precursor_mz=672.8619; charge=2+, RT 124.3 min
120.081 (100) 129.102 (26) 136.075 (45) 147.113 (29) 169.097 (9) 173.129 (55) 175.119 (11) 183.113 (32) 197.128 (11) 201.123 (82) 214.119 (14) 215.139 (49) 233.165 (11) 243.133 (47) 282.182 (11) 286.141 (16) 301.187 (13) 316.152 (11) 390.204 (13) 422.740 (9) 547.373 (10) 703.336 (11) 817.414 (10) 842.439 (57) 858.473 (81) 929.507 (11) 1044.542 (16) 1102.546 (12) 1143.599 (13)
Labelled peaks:
147.113  y1+
301.187  y3+
842.439  y8+
243.133  b2+
390.204  b3+
1044.542  b9+
129.102  y1-H2O+
215.139  a2+
120.081  immonium F
Shortlist: {"ELFLGENQIGPK": "90%"}
Formula: C61H97N15O19
Calculated monoisotopic mass: 1343.7085 Da
Precursor error: +0.5 ppm
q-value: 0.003
Protein: Uncharacterized protein (THAPSDRAFT_24759, B8CBZ5)
Residues: 398-409
Neutral mass: 1343.709 Da
Stretches of unproven order: E1-L2, G5-I9, G10-P11

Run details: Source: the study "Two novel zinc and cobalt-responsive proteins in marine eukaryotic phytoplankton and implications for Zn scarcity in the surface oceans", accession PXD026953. The study asks how marine diatoms respond at the proteome level to scarce zinc and cobalt, and identifies two Zn/Co responsive proteins (ZCRP-A and ZCRP-B). In this dataset, Thalassiosira pseudonana cultures grown with added zinc (no cobalt) or with a range of added cobalt (no zinc) were analysed by label-free global proteomics. Sample conditions: organism: Thalassiosira pseudonana; strain: CCMP1335; material: whole cells; treatment: zinc added (no cobalt); time: log phase; medium: EDTA-buffered trace metal seawater medium. The digest was prepared with trypsin. The mass spectrometer was Q Exactive.